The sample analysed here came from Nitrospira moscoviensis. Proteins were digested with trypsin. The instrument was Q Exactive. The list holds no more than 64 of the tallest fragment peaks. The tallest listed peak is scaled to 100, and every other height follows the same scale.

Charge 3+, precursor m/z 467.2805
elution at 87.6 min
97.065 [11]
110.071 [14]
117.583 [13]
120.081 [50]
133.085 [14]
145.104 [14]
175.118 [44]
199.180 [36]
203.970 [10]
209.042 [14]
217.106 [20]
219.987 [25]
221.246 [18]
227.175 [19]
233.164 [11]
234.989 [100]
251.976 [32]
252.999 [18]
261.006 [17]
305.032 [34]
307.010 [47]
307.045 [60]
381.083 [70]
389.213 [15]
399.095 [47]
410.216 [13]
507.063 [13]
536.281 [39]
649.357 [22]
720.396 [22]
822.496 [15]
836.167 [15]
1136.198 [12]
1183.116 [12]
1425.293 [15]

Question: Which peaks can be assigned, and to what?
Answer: 120.081 (immonium F); 175.118 (y(1)); 199.180 (a(2)); 227.175 (b(2)); 389.213 (y(3)); 536.281 (y(4)); 649.357 (y(5)); 720.396 (y(6))

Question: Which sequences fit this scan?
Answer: LIAVSPVAIFVDR - 99%

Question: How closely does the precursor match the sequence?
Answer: The mass error is -2.7 ppm, as the calculated m/z is 467.2818.

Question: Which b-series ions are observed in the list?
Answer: b2.